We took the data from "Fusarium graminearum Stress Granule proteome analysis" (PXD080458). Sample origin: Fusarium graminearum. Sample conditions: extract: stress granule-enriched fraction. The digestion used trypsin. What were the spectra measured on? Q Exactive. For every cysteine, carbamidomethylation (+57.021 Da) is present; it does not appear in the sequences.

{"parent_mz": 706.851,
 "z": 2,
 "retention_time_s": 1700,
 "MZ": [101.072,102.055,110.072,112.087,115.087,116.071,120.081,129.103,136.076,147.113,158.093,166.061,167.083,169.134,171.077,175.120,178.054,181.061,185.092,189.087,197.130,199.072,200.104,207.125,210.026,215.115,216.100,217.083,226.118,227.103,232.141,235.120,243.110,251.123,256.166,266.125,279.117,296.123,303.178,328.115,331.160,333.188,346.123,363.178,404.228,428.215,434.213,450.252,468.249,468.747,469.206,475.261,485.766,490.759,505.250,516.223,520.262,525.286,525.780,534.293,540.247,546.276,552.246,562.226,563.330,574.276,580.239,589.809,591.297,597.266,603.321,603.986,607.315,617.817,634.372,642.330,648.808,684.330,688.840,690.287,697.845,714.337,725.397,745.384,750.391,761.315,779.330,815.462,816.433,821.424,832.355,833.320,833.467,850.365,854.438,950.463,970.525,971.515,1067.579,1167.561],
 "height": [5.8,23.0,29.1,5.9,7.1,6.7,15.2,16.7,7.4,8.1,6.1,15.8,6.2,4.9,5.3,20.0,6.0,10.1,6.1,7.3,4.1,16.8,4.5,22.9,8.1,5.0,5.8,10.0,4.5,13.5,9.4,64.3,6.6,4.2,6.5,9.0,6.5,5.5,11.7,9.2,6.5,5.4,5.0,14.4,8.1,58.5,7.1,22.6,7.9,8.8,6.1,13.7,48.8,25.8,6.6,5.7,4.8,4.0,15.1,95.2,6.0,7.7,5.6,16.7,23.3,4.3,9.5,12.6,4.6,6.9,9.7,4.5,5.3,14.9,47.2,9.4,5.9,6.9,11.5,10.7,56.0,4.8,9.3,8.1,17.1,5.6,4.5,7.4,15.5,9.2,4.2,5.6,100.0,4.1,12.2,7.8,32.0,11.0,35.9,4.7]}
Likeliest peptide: ESEPHQAALFAGR
Conf.: 99%
Modified residues: none
Calculated monoisotopic mass: 1411.6844 Da
Intensity explained: 65%
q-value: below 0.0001
From protein: DUF410 domain-containing protein (FUG_LOCUS122042, A0A2H3HJF5)
Taxon: Gibberella zeae
Residues whose order the peaks leave open: Q6-A7
Ion assignments: 101.072 immonium Q, 102.055 a_1, 110.072 immonium H, 112.087 immonium R-NH3, 120.081 immonium F, 158.093 y_1-NH3, 175.120 y_1, 189.087 a_2, 199.072 b_2-H2O, 200.104 QA internal, 207.125 PH-CO internal, 215.115 y_2-NH3, 217.083 b_2, 227.103 EP internal, 232.141 y_2, 235.120 PH internal, 256.166 AAL internal, 266.125 HQ internal, 303.178 y_3, 328.115 b_3-H2O, 346.123 b_3, 363.178 PHQ internal, 434.213 PHQA internal, 450.252 y_4, 485.766 y_9++, 505.250 PHQAA internal, 525.780 y_10-NH3++, 534.293 y_10++, 552.246 a_5, 562.226 b_5-H2O, 563.330 y_5, 580.239 b_5, 589.809 y_11-H2O++, 634.372 y_6, 642.330 y_12++, 690.287 b_6-H2O, 697.845 prec-H2O++, 779.330 b_7, 816.433 y_8-NH3, 832.355 b_8-H2O, 833.467 y_8, 850.365 b_8, 970.525 y_9, 1067.579 y_10